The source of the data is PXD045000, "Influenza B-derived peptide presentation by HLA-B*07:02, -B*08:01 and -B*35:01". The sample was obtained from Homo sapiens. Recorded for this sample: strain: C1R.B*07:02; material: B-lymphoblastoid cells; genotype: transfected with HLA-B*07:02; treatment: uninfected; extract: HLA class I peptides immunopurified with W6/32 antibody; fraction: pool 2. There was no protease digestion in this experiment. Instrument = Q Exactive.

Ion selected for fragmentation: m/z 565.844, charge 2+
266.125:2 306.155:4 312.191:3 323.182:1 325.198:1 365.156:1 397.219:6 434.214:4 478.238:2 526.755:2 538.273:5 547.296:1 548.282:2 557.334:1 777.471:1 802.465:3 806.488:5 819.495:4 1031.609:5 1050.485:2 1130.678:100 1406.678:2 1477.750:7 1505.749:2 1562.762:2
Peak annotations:
| m/z | ion |
|---|---|
| 312.191 | y3+ +PPV |
| 806.488 | y8+ |
| 325.198 | b3+ +APR |
| 819.495 | b8+ |
| 802.465 | b8-NH3+ |
| 557.334 | precursor-NH3++ |
| 1130.678 | precursor+ |
Suggested sequence: APRPALGRPPV
Probability: 60%
Close rivals: none
Observed mass: 1129.673 Da